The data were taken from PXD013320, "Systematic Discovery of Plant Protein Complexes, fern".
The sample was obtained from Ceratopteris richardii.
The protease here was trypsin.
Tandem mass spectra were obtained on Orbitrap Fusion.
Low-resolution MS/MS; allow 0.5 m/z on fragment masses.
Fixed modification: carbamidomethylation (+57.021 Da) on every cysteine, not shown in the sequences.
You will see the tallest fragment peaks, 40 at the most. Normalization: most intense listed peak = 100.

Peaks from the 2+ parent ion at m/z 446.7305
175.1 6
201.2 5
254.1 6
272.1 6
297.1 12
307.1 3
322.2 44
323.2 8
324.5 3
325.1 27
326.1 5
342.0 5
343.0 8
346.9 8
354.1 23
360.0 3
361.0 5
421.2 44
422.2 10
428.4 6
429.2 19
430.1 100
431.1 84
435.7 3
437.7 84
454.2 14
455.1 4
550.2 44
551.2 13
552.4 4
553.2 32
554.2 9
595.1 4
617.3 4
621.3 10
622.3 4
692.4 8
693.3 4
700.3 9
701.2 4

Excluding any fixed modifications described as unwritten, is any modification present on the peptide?
No.

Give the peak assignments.
175.1 (y1), 322.2 (y2), 421.2 (y3), 550.2 (y4), 621.3 (y5), 692.4 (y6), 201.2 (b2), 272.1 (b3), 343.0 (b4), 254.1 (b3-H2O), 325.1 (b4-H2O), 454.2 (b5-H2O), 553.2 (b6-H2O), 700.3 (b7-H2O), 437.7 (parent-H2O++), 422.2 (y3 M+1), 455.1 (b5-H2O M+1), 551.2 (y4 M+1), 554.2 (b6-H2O M+1), 622.3 (y5 M+1), 693.3 (y6 M+1), 701.2 (b7-H2O M+1)

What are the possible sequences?
EAAAEVFR 0.99

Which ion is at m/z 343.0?
m/z 343.0 = b4; the first 4 residues (EAAA), charge 1+.